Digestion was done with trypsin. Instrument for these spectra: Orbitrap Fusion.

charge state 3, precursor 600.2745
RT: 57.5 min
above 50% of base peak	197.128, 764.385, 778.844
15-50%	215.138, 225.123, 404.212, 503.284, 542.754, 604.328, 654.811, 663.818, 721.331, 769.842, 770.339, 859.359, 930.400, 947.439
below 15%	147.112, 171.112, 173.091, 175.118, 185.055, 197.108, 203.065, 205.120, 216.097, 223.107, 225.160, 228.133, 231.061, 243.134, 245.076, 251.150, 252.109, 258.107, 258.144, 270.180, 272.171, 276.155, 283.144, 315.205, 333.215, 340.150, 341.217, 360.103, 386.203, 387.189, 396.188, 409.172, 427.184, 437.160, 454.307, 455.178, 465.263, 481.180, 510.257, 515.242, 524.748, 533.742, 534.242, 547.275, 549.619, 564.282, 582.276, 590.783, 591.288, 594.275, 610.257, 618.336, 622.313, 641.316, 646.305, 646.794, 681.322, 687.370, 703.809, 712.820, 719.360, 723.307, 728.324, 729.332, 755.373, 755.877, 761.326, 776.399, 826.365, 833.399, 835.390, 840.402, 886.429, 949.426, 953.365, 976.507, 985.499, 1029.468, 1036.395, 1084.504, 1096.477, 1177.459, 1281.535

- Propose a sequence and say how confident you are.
  ELDDELHNNDTVQEK (almost certain, 99%)

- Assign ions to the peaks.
  147.11 is y1, 276.16 is y2, 404.21 is y3, 503.28 is y4, 604.33 is y5, 719.36 is y6, 833.40 is y7, 947.44 is y8, 1084.50 is y9, 542.75 is y9++, 663.82 is y11++, 721.33 is y12++, 778.84 is y13++, 835.39 is y14++, 243.13 is b2, 258.14 is y2-H2O, 386.20 is y3-H2O, 387.19 is y3-NH3, 533.74 is y9-H2O++, 534.24 is y9-NH3++, 590.78 is y10-NH3++, 654.81 is y11-H2O++, 712.82 is y12-NH3++, 769.84 is y13-H2O++, 770.34 is y13-NH3++, 225.12 is b2-H2O, 340.15 is b3-H2O, 455.18 is b4-H2O, 215.14 is a2, 594.28 is p-H2O+++, 203.07 is int(DD-CO), 228.13 is int(VQ), 231.06 is int(DD), 245.08 is int(DE), 251.15 is int(LH), 252.11 is int(HN), 258.11 is int(QE), 360.10 is int(DDE), 481.18 is int(HNND), 591.29 is y10-NH3++ isotope

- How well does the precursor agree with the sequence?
  The computed m/z is 600.2745; the error is therefore 0.0 ppm.